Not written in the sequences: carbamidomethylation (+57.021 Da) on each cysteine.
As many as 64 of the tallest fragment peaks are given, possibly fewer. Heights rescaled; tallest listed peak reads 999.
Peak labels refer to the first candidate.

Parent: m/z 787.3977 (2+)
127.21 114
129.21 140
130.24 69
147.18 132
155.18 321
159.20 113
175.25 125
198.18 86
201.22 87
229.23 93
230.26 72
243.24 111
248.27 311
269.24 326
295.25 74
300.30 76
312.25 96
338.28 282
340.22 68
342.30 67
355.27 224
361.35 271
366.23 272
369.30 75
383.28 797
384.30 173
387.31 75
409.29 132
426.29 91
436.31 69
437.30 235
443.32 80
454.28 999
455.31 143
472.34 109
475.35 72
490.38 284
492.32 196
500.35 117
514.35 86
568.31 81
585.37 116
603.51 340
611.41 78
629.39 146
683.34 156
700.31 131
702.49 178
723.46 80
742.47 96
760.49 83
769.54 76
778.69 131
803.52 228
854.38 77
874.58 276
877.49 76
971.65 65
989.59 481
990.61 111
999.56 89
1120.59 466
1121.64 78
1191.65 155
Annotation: 147.18 -> y(1)+ +K, 248.27 -> y(2)+ +T, 361.35 -> y(3)+ +I, 490.38 -> y(4)+ +E, 603.51 -> y(5)+ +L, 702.49 -> y(6)+ +V, 803.52 -> y(7)+ +T, 874.58 -> y(8)+ +A, 989.59 -> y(9)+ +D, 1120.59 -> y(10)+ +M, 1191.65 -> y(11)+ +A, 155.18 -> b(2)+ +(+26.02)-AG, 269.24 -> b(3)+ +N, 383.28 -> b(4)+ +N, 454.28 -> b(5)+ +A, 585.37 -> b(6)+ +M, 700.31 -> b(7)+ +D, 129.21 -> y(1)-H2O+, 472.34 -> y(4)-H2O+, 366.23 -> b(4)-NH3+, 436.31 -> b(5)-H2O+, 437.30 -> b(5)-NH3+, 568.31 -> b(6)-NH3+, 683.34 -> b(7)-NH3+, 854.38 -> b(9)-H2O+, 127.21 -> a(2)+, 355.27 -> a(4)+, 426.29 -> a(5)+, 778.69 -> precursor-H2O++, 384.30 -> b(4)+ M+1, 455.31 -> b(5)+ M+1, 990.61 -> y(9)+ M+1, 1121.64 -> y(10)+ M+1
Likeliest peptide: (+26.02)-AGNNAMDATVLEITK
Confidence: very likely
Modified residues: an acetaldehyde adduct on the N-terminus | Cleavages seen: 13 of 14 | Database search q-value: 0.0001 | Order taken from the database: A1-G2

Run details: The sample comes from Salmonella phage SPN3US. Sample details: material: cells; medium: M9CA medium with glucose. The protein sample was treated with trypsin for digestion. Instrument for these spectra: Orbitrap Fusion Lumos. The fragment scans are low resolution (about ±0.5 m/z).